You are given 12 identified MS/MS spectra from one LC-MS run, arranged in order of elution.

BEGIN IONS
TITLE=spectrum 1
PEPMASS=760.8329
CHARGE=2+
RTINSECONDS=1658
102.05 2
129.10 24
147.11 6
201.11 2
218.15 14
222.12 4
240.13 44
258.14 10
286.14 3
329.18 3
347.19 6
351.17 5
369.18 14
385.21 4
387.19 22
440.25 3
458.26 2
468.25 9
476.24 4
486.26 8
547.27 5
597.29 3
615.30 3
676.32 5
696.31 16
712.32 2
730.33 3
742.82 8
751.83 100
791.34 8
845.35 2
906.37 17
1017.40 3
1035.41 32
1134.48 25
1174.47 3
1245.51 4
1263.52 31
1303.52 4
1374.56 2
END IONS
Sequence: EKEVEDDEAEEAK [confident]
Modifications: none | Explained intensity: 94% | Source protein: Heat shock protein 90 (HPBE_LOCUS7885, A0A183FL08) | Protein's organism: Heligmosomoides polygyrus
Interpreted peaks: y1 +K at 147.11 | y2 +A at 218.15 | y3 +E at 347.19 | y4 +E at 476.24 | y5 +A at 547.27 | y6 +E at 676.32 | y7 +D at 791.34 | y8 +D at 906.37 | y9 +E at 1035.41 | y10 +V at 1134.48 | y11 +E at 1263.52 | y12²⁺ +K at 696.31 | b2 +EK at 258.14 | b3 +E at 387.19 | b4 +V at 486.26 | b5 +E at 615.30 | b6 +D at 730.33 | b7 +D at 845.35 | b10 +EAE at 1174.47 | b11 +E at 1303.52 | b12 +A at 1374.56 | y1-H2O at 129.10 | y3-H2O at 329.18 | y9-H2O at 1017.40 | y11-H2O at 1245.51 | b2-H2O at 240.13 | b3-H2O at 369.18 | b4-H2O at 468.25 | b5-H2O at 597.29 | b6-H2O at 712.32 | a1 at 102.05 | a4 at 458.26 | precursor-H2O²⁺ at 751.83

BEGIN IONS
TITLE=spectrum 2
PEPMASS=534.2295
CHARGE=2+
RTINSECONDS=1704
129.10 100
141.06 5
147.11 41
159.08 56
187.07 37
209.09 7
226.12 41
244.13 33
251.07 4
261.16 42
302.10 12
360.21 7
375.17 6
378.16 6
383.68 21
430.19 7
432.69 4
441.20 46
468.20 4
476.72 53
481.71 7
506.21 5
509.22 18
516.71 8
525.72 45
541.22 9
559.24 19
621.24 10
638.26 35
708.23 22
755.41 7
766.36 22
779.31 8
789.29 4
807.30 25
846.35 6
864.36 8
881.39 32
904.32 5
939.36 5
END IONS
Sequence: DADKEC(mmts)VNK [confident]
Modifications: methylthio (MMTS) blocking on C6 | Explained intensity: 88% | Source protein: DB domain-containing protein (HPBE_LOCUS10981, A0A183FSN8) | Protein's organism: Heligmosomoides polygyrus
Interpreted peaks: y1 +K at 147.11 | y2 +N at 261.16 | y4 +C(mmts)V at 509.22 | y5 +E at 638.26 | y6 +K at 766.36 | y6²⁺ at 383.68 | y7 +D at 881.39 | y7²⁺ at 441.20 | y8²⁺ +A at 476.72 | b2 +DA at 187.07 | b3 +D at 302.10 | b4 +K at 430.19 | b5 +E at 559.24 | b6 +C(mmts) at 708.23 | b7 +V at 807.30 | y1-H2O at 129.10 | y2-NH3 at 244.13 | y5-NH3 at 621.24 | y6-NH3²⁺ at 375.17 | y7-NH3 at 864.36 | y7-NH3²⁺ at 432.69 | y8-NH3²⁺ at 468.20 | b5-H2O at 541.22 | b7-H2O at 789.29 | b8-NH3 at 904.32 | a2 at 159.08 | a7 at 779.31 | precursor-NH3²⁺ at 525.72 | internal KEC(mmts)V at 506.21

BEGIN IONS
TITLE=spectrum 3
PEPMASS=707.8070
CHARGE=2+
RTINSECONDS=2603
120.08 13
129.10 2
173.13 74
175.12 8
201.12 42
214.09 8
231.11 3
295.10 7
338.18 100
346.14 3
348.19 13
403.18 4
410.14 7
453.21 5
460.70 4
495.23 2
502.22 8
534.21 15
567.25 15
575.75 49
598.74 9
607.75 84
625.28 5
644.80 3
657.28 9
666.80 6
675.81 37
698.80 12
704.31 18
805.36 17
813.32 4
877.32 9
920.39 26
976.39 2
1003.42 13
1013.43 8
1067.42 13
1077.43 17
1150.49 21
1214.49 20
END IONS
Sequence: TVFM(ox)DTHNDYR [confident]
Modifications: oxidation on M4 | Explained intensity: 93% | Source protein: Venom allergen/ancylostoma secreted protein-like 7 isoform 3 (G4XWX6) | Protein's organism: Heligmosomoides polygyrus
Interpreted peaks: y1 +R at 175.12 | y2 +Y at 338.18 | y3 +D at 453.21 | y4 +N at 567.25 | y5 +H at 704.31 | y6 +T at 805.36 | y6²⁺ at 403.18 | y7 +D at 920.39 | y7²⁺ at 460.70 | y8 +M(ox) at 1067.42 | y8²⁺ at 534.21 | y9 +F at 1214.49 | y9²⁺ at 607.75 | y10²⁺ +V at 657.28 | b2 +TV at 201.12 | b3 +F at 348.19 | b4 +M(ox) at 495.23 | b9 at 1077.43 | y8-CH4SO at 1003.42 | y8-CH4SO²⁺ at 502.22 | y9-CH4SO at 1150.49 | y9-CH4SO²⁺ at 575.75 | y9-H2O²⁺ at 598.74 | y10-CH4SO²⁺ at 625.28 | b9-CH4SO at 1013.43 | a2 at 173.13 | precursor-CH4SO²⁺ at 675.81 | precursor-H2O²⁺ at 698.80 | internal FM(ox)D at 410.14 | imm. F at 120.08

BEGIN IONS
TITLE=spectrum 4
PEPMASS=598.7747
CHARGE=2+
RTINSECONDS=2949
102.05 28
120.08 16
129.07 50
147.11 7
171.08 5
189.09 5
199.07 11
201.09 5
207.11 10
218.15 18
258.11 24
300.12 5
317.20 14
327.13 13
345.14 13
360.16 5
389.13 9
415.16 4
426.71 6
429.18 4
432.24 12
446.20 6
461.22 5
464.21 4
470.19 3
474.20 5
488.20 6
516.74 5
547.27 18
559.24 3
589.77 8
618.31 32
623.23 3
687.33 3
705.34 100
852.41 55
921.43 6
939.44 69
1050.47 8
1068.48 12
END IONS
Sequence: GAESFSADDVAK [confident]
Modifications: none | Explained intensity: 81% | Source protein: GLOBIN domain-containing protein (HPBE_LOCUS7986, A0A183FL83) | Protein's organism: Heligmosomoides polygyrus
Interpreted peaks: y2 +AK at 218.15 | y5 +DDV at 547.27 | y6 +A at 618.31 | y7 +S at 705.34 | y8 +F at 852.41 | y8²⁺ at 426.71 | y9 +S at 939.44 | y10 +E at 1068.48 | b2 +GA at 129.07 | b3 +E at 258.11 | b4 +S at 345.14 | y7-H2O at 687.33 | y9-H2O at 921.43 | y9-H2O²⁺ at 461.22 | y10-H2O at 1050.47 | b4-H2O at 327.13 | b5-H2O at 474.20 | precursor-H2O²⁺ at 589.77 | internal SADD at 389.13 | imm. E at 102.05 | imm. F at 120.08

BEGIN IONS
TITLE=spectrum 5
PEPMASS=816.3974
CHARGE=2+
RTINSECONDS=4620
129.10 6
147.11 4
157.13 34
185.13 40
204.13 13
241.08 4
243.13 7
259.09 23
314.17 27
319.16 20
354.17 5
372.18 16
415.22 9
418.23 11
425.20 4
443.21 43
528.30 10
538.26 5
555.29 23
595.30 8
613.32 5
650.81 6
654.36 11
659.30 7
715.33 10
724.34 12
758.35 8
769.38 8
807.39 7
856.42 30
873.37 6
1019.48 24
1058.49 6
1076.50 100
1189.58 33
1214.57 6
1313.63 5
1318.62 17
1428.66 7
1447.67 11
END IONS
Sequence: ALEELGYSDVHVDGK [confident]
Modifications: none | Explained intensity: 94% | Source protein: Sushi domain-containing protein (HPBE_LOCUS4419, A0A183FDQ8) | Protein's organism: Heligmosomoides polygyrus
Interpreted peaks: y1 +K at 147.11 | y2 +G at 204.13 | y3 +D at 319.16 | y4 +V at 418.23 | y5 +H at 555.29 | y6 +V at 654.36 | y7 +D at 769.38 | y8 +S at 856.42 | y9 +Y at 1019.48 | y10 +G at 1076.50 | y11 +L at 1189.58 | y11²⁺ at 595.30 | y12 +E at 1318.62 | y13 +E at 1447.67 | y13²⁺ at 724.34 | b2 +AL at 185.13 | b3 +E at 314.17 | b4 +E at 443.21 | b6 +LG at 613.32 | b11 at 1214.57 | b12 +V at 1313.63 | b13 +D at 1428.66 | y5-NH3 at 538.26 | y10-H2O at 1058.49 | y12-H2O²⁺ at 650.81 | y13-H2O²⁺ at 715.33 | b4-H2O at 425.20 | a2 at 157.13 | a4 at 415.22 | precursor-H2O²⁺ at 807.39 | internal EE-H2O at 241.08 | internal LE at 243.13 | internal EE at 259.09 | internal LEE-H2O at 354.17 | internal LEE at 372.18

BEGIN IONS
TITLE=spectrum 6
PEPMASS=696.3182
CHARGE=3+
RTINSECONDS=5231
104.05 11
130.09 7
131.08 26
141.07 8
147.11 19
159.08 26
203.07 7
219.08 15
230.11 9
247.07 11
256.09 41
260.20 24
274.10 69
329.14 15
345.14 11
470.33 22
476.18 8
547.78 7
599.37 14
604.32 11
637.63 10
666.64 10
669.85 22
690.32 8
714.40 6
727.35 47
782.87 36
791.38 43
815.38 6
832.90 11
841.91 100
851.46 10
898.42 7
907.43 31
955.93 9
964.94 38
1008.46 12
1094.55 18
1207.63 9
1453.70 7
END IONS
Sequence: ASDMTQDMIQDHDEPILK [confident]
Modifications: none | Explained intensity: 94% | Source protein: Nucleosome assembly protein 1-like 1 (HPBE_LOCUS6698, A0A183FIH4) | Protein's organism: Heligmosomoides polygyrus
Interpreted peaks: y1 +K at 147.11 | y2 +L at 260.20 | y4 +PI at 470.33 | y5 +E at 599.37 | y7 +HD at 851.46 | y9 +QD at 1094.55 | y9²⁺ at 547.78 | y10 +I at 1207.63 | y10²⁺ at 604.32 | y11²⁺ +M at 669.85 | y12 +D at 1453.70 | y12²⁺ at 727.35 | y13²⁺ +Q at 791.38 | y14²⁺ +T at 841.91 | y15²⁺ +M at 907.43 | y16²⁺ +D at 964.94 | y17²⁺ +S at 1008.46 | b2 +AS at 159.08 | b3 +D at 274.10 | y1-NH3 at 130.09 | y13-NH3²⁺ at 782.87 | y14-H2O²⁺ at 832.90 | y15-H2O²⁺ at 898.42 | y16-H2O²⁺ at 955.93 | b2-H2O at 141.07 | b3-H2O at 256.09 | a2 at 131.08 | precursor-H2O³⁺ at 690.32 | internal SD at 203.07 | internal DM-CO at 219.08 | internal TQ at 230.11 | internal DM at 247.07 | internal TQD at 345.14 | internal DMTQ at 476.18 | imm. M at 104.05

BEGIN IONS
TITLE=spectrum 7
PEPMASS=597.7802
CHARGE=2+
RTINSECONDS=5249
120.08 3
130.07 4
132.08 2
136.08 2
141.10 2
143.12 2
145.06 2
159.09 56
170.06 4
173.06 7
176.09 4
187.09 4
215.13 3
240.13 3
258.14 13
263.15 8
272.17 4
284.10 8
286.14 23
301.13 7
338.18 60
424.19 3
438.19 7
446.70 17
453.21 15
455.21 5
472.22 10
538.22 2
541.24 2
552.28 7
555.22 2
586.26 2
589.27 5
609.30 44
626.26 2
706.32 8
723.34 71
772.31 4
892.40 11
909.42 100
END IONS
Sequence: DGIWNGVDYR [confident]
Modifications: none | Explained intensity: 87%
Interpreted peaks: y2 +YR at 338.18 | y3 +D at 453.21 | y4 +V at 552.28 | y5 +G at 609.30 | y6 +N at 723.34 | y7 +W at 909.42 | y7²⁺ at 455.21 | b2 +DG at 173.06 | b3 +I at 286.14 | b4 +W at 472.22 | b5 +N at 586.26 | y6-NH3 at 706.32 | y7-NH3 at 892.40 | y7-NH3²⁺ at 446.70 | b6-NH3 at 626.26 | a2 at 145.06 | a3 at 258.14 | precursor-NH3²⁺ at 589.27 | internal WN at 301.13 | imm. Y at 136.08 | imm. W at 159.09

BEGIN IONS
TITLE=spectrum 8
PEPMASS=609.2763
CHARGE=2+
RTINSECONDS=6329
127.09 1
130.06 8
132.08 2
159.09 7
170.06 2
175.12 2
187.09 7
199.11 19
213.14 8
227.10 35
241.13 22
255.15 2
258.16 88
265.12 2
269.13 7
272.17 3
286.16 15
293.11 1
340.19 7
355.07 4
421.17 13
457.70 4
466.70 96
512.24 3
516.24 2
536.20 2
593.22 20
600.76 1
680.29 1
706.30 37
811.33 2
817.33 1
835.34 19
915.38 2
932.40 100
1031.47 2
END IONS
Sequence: WVPELGDC(mmts)PR [confident]
Modifications: methylthio (MMTS) blocking on C8 | Explained intensity: 88% | Source protein: PHA domain (php-1, G3C8V5) | Protein's organism: Heligmosomoides polygyrus
Interpreted peaks: y1 +R at 175.12 | y2 +P at 272.17 | y3 +C(mmts) at 421.17 | y4 +D at 536.20 | y5 +G at 593.22 | y6 +L at 706.30 | y7 +E at 835.34 | y8 +P at 932.40 | y8²⁺ at 466.70 | y9 +V at 1031.47 | y9²⁺ at 516.24 | b2 +WV at 286.16 | y2-NH3 at 255.15 | y7-H2O at 817.33 | y8-NH3 at 915.38 | y8-H2O²⁺ at 457.70 | a2 at 258.16 | precursor-NH3²⁺ at 600.76 | internal PE-CO at 199.11 | internal PE at 227.10 | internal PEL at 340.19 | internal PELGD at 512.24 | imm. W at 159.09

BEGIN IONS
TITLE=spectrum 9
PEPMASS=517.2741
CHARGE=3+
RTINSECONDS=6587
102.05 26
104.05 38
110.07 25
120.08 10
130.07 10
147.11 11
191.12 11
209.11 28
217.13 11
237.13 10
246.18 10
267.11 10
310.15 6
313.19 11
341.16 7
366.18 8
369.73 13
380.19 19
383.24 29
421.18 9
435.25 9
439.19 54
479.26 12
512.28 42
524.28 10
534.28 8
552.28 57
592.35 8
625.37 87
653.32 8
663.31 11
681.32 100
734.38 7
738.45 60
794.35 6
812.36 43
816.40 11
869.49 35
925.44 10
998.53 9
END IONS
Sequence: HATELEMLLEHVK [confident]
Modifications: none | Explained intensity: 88% | Source protein: Collagen alpha-1(IX) chain (HPBE_LOCUS13, A0A183F1S5) | Protein's organism: Heligmosomoides polygyrus
Interpreted peaks: y1 +K at 147.11 | y2 +V at 246.18 | y3 +H at 383.24 | y4 +E at 512.28 | y5 +L at 625.37 | y5²⁺ at 313.19 | y6 +L at 738.45 | y6²⁺ at 369.73 | y7 +M at 869.49 | y7²⁺ at 435.25 | y8 +E at 998.53 | b3 +HAT at 310.15 | b4 +E at 439.19 | b5 +L at 552.28 | b6 +E at 681.32 | b6²⁺ at 341.16 | b7 +M at 812.36 | b8 +L at 925.44 | b4-H2O at 421.18 | b6-H2O at 663.31 | b7-H2O at 794.35 | a5 at 524.28 | a6 at 653.32 | internal HV at 237.13 | internal EH at 267.11 | internal EHV at 366.18 | internal LEH at 380.19 | internal LEHV at 479.26 | imm. E at 102.05 | imm. M at 104.05 | imm. H at 110.07

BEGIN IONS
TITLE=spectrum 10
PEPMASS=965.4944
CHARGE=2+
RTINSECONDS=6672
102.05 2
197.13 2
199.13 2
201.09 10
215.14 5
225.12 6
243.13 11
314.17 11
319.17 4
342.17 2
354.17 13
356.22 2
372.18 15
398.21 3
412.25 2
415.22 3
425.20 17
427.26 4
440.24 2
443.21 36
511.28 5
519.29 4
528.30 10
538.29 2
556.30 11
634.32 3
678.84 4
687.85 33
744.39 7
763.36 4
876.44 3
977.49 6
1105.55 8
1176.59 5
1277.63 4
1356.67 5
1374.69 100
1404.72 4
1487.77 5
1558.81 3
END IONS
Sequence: ELEALPTAQTLEDTVGSR [confident]
Modifications: none | Explained intensity: 94%
Interpreted peaks: y3 +GSR at 319.17 | y5 +TV at 519.29 | y6 +D at 634.32 | y7 +E at 763.36 | y8 +L at 876.44 | y9 +T at 977.49 | y10 +Q at 1105.55 | y11 +A at 1176.59 | y12 +T at 1277.63 | y13 +P at 1374.69 | y13²⁺ at 687.85 | y14 +L at 1487.77 | y14²⁺ at 744.39 | y15 +A at 1558.81 | b2 +EL at 243.13 | b3 +E at 372.18 | b4 +A at 443.21 | b5 +L at 556.30 | y13-H2O at 1356.67 | y13-H2O²⁺ at 678.84 | b2-H2O at 225.12 | b3-H2O at 354.17 | b4-H2O at 425.20 | b5-H2O at 538.29 | a1 at 102.05 | a2 at 215.14 | a4 at 415.22 | a5 at 528.30 | internal EA at 201.09 | internal LEA at 314.17 | internal PTAQ at 398.21 | internal LEAL at 427.26

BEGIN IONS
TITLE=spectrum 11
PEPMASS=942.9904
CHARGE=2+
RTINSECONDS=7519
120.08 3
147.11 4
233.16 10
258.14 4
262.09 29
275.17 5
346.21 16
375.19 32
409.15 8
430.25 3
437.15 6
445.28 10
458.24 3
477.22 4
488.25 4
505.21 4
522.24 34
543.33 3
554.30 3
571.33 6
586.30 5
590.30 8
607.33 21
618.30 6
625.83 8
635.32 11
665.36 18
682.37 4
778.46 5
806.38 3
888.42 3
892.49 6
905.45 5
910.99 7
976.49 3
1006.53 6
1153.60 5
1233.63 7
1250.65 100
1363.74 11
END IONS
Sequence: LFNM(ox)LPFNNIGYVAQK [confident]
Modifications: oxidation on M4 | Explained intensity: 72% | Source protein: SCP domain-containing protein (HPBE_LOCUS20700, A0A183GEE9) | Protein's organism: Heligmosomoides polygyrus
Interpreted peaks: y1 +K at 147.11 | y2 +Q at 275.17 | y3 +A at 346.21 | y4 +V at 445.28 | y6 +GY at 665.36 | y8 +NI at 892.49 | y9 +N at 1006.53 | y10 +F at 1153.60 | y11 +P at 1250.65 | y11²⁺ at 625.83 | y12 +L at 1363.74 | y12²⁺ at 682.37 | b4 at 522.24 | b5 +L at 635.32 | y2-NH3 at 258.14 | y11-NH3 at 1233.63 | b4-CH4SO at 458.24 | b4-NH3 at 505.21 | b5-CH4SO at 571.33 | b5-NH3 at 618.30 | a5 at 607.33 | precursor-CH4SO²⁺ at 910.99 | internal FNM(ox) at 409.15 | internal PFNNI at 586.30 | imm. F at 120.08

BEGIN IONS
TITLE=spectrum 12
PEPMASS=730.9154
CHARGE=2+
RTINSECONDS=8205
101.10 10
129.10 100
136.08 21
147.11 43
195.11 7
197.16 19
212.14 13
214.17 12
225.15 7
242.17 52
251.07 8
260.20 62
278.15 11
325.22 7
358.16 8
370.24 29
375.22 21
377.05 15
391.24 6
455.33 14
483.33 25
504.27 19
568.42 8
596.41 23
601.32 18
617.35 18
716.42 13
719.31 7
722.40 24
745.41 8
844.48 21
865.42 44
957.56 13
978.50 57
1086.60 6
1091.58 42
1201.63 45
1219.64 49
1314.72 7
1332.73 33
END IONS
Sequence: KLQIIC(mmts)VIEDLK [confident]
Modifications: methylthio (MMTS) blocking on C6 | Explained intensity: 79% | Source protein: Elongation factor 1-beta (HPBE_LOCUS12981, A0A183FWW6) | Protein's organism: Heligmosomoides polygyrus
Interpreted peaks: y1 +K at 147.11 | y2 +L at 260.20 | y3 +D at 375.22 | y4 +E at 504.27 | y5 +I at 617.35 | y6 +V at 716.42 | y7 +C(mmts) at 865.42 | y8 +I at 978.50 | y9 +I at 1091.58 | y10 +Q at 1219.64 | y11 +L at 1332.73 | b3 +KLQ at 370.24 | b4 +I at 483.33 | b5 +I at 596.41 | b6 +C(mmts) at 745.41 | b7 +V at 844.48 | b8 +I at 957.56 | b9 +E at 1086.60 | b10 +D at 1201.63 | b10²⁺ at 601.32 | b11 +L at 1314.72 | y1-H2O at 129.10 | a4 at 455.33 | a5 at 568.42 | precursor-NH3²⁺ at 722.40 | internal IED at 358.16

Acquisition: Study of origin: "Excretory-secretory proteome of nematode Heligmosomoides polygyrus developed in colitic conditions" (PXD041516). Source organism: Heligmosomoides polygyrus bakeri. The sample: material: excretory-secretory products; time: L4 stage (6 days post infection). The protease used was trypsin. Spectra from LTQ Orbitrap Elite.